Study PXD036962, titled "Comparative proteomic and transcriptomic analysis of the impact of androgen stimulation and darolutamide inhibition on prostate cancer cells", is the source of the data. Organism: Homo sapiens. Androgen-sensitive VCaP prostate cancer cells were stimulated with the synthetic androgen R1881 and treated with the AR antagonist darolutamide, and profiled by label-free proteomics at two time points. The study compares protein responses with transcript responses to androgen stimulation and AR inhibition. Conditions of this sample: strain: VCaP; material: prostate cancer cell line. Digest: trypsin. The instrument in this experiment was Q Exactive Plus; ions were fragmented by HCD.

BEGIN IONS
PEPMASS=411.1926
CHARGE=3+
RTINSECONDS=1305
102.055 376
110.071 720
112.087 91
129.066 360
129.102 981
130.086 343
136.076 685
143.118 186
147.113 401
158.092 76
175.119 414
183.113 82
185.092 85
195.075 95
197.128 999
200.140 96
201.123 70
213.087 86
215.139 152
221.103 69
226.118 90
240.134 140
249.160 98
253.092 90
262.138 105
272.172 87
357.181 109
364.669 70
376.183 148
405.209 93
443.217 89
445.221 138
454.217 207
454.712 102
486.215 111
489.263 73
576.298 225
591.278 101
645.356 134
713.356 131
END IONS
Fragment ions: 102.055 is a1+; 110.071 is immonium H; 129.102 is y1-H2O+; 130.086 is y1-NH3+; 147.113 is y1+; 215.139 is a2+; 262.138 is y2+; 357.181 is y6++; 376.183 is y3+; 486.215 is y8-H2O++; 489.263 is y4+; 576.298 is y5+; 713.356 is y6+
Likeliest peptide: EIEM[Oxidation]HSINDK
Match probability: 0.99
Modifications: oxidation on M4
Elemental formula: C50H82N14O20S
Explained intensity: 45%
Backbone bonds with an ion: 6 of 9
Protein: 3-ketodihydrosphingosine reductase (KDSR, Q06136)
Protein positions: 75-84
Protein's organism: Homo sapiens
Precursor neutral mass: 1230.556 Da
Residues whose order the peaks leave open: E1-M4